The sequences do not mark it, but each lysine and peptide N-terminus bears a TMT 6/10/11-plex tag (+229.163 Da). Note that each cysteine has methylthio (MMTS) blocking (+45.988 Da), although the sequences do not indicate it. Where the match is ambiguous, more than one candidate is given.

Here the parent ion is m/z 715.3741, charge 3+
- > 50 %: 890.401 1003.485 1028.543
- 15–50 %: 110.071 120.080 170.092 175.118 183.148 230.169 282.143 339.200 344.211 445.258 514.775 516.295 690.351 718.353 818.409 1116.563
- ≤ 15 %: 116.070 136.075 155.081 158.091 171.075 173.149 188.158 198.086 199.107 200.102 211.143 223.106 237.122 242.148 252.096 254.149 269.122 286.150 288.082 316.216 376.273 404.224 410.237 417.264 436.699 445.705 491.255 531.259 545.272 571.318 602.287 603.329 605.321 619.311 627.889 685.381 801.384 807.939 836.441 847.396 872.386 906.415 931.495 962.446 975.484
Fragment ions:
* 158.091 = y1-NH3
* 175.118 = y1
* 183.148 = int(IP-CO)
* 200.102 = int(QA)
* 211.143 = int(IP)
* 230.169 = intact tag
* 242.148 = int(LQ)
* 286.150 = y2-NH3
* 288.082 = int(DGD)
* 316.216 = a1
* 339.200 = int(PLQ)
* 344.211 = b1
* 404.224 = y3
* 410.237 = int(PLQA)
* 417.264 = a2
* 445.258 = b2
* 491.255 = y4
* 514.775 = y9²⁺
* 516.295 = b3
* 571.318 = y10²⁺
* 602.287 = y5-NH3
* 603.329 = b4
* 619.311 = y5
* 690.351 = y6
* 718.353 = b5
* 801.384 = y7-NH3
* 818.409 = y7
* 872.386 = b7-H2O
* 890.401 = b7
* 931.495 = y8
* 975.484 = a8
* 1003.485 = b8
* 1028.543 = y9
* 1116.563 = b9
Proposed peptide: NTASDGDLIPLQAQSTQR (99%)
Monoisotopic mass: 2143.1072 Da
Precursor error: -3.1 ppm
Intensity explained: 75%
Backbone bonds with an ion: 15 of 17
Species: Rattus norvegicus

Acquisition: The study's record names Mus musculus and Rattus norvegicus. Proteins digested with trypsin, TMT 10-plex labelled, pooled, high-pH RP fractionated; biotinylated (formerly S-nitrosated) peptides enriched by avidin affinity; nano-LC C18 on Orbitrap, data-dependent CID MS/MS. The protease here was trypsin. Spectra were acquired on Q Exactive HF.